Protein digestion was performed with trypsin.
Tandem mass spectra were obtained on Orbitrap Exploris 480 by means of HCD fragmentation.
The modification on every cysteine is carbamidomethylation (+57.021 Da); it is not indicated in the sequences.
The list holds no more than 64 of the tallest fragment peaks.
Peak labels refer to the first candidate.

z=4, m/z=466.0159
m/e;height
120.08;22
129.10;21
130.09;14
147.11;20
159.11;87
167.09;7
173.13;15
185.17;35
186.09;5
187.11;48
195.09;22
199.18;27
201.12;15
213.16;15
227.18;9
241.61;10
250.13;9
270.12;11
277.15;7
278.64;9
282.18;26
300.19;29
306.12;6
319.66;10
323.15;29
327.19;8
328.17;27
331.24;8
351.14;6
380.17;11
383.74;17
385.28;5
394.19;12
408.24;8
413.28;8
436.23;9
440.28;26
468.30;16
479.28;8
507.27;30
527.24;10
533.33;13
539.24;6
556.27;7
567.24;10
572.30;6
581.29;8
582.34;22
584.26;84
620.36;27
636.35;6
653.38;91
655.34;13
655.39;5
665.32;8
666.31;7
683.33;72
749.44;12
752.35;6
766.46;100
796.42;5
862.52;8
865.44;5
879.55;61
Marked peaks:
120.08: imm F
129.10: y1-H2O
130.09: y1-NH3
147.11: y1
159.11: SV-CO internal
167.09: a2
173.13: LS-CO internal
185.17: VL-CO internal
186.09: QG internal
187.11: SV internal
195.09: b2
199.18: IL-CO internal
201.12: LS internal
213.16: VL internal
227.18: IL internal
282.18: VLS-H2O internal
300.19: VLS internal
306.12: b3-NH3
323.15: b3
327.19: y6 2+
331.24: y3
380.17: b4
383.74: y7 2+
394.19: ANHA internal
413.28: LSVI internal
436.23: LANH internal
440.28: y8 2+
468.30: y4
527.24: b5
533.33: y10 2+
556.27: a6
567.24: b6-NH3
582.34: y5
584.26: b6
636.35: y6-NH3
653.38: y6
655.34: a7
665.32: b7-H2O
683.33: b7
749.44: y7-NH3
766.46: y7
796.42: b8
862.52: y8-NH3
865.44: b9-H2O
879.55: y8
Best candidate: GHQGFGVLSVILANHAIK
Match confidence: very strong
Other possibilities: none
Theoretical neutral mass: 1860.0370 Da; Error: -1.3 ppm; Cleavages seen: 14 of 17; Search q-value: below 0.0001; Precursor neutral mass: 1860.034 Da